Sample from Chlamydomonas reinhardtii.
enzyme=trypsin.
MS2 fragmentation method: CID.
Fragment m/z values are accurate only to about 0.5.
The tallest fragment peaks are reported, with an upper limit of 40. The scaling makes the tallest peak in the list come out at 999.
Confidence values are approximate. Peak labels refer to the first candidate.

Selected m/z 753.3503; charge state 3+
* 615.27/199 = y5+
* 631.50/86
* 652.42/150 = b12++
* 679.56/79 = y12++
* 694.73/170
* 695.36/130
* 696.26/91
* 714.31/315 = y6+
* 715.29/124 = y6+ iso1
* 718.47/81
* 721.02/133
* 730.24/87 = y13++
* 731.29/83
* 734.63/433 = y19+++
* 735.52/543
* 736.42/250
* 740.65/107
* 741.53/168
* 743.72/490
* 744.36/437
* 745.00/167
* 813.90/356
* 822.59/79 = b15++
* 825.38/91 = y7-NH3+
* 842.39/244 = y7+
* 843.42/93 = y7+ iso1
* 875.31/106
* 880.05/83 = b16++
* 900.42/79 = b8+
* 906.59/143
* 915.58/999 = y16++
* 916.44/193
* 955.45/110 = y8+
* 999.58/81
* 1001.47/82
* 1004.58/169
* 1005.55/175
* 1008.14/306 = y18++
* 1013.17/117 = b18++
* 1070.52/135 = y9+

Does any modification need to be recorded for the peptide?
Yes, specifically carbamidomethylation on C6 and carbamidomethylation on C10.

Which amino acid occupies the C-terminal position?
It is lysine (K).

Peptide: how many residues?
20 residues long.

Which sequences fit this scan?
- GWGKPC[+57.0215]ITGC[+57.0215]ADLQVDEHSK [0.99]

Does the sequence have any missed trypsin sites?
The peptide contains none.